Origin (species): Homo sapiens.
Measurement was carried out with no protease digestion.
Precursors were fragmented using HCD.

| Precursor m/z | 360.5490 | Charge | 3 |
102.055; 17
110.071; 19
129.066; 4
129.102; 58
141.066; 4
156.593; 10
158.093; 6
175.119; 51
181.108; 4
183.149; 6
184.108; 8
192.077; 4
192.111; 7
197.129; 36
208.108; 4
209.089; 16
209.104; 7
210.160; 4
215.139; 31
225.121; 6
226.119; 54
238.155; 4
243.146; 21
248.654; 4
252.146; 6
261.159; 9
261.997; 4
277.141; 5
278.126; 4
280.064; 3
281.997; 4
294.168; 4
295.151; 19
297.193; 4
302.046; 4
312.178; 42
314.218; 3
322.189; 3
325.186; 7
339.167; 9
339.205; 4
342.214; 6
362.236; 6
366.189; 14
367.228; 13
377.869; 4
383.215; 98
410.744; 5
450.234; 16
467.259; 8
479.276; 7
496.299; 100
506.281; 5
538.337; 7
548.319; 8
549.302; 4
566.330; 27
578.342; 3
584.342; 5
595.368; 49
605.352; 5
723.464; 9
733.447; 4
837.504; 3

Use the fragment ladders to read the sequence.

The 3+ precursor ion, m/z 360.5490, has neutral mass 1078.625 Da.

Starting from water plus a proton (19.018), the y series reads from the C-terminus:
y1 175.119: +156.101 = R
y2 312.178: +137.059 = H
y3 383.215: +71.037 = A
y4 496.299: +113.084 = L/I
y5 595.368: +99.069 = V
y6 723.464: +128.096 = K
y7 837.504: +114.040 = N
Subtract the last y ion from the whole peptide (MH+): 242.13 = maybe E + L/I, or K + N; order not shown

Together the steps give [242.13]NKVLAHR, with each open stretch written as its mass. Any L could be I.

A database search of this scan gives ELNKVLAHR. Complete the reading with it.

242.13: EL, 242.127 by calculation
Whole peptide: calculated 1078.625 Da, measured 1078.625.

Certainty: confident, 99%
Assigned peaks: a1 at 102.055, immonium H at 110.071, y2(2+) at 156.593, y1-NH3 at 158.093, y1 at 175.119, internal AH-CO at 181.108, y3(2+) at 192.111, internal AH at 209.104, a2 at 215.139, b2-H2O at 225.121, internal NK at 243.146, y4(2+) at 248.654, y2-H2O at 294.168, y2-NH3 at 295.151, y2 at 312.178, internal LAH at 322.189, b3-H2O at 339.167, internal NKV at 342.214, y6(2+) at 362.236, y3-NH3 at 366.189, y3 at 383.215, y7-NH3(2+) at 410.744, b4-H2O at 467.259, y4-NH3 at 479.276, y4 at 496.299, b5-H2O at 566.330, y5-NH3 at 578.342, b5 at 584.342, y5 at 595.368, y6 at 723.464, y7 at 837.504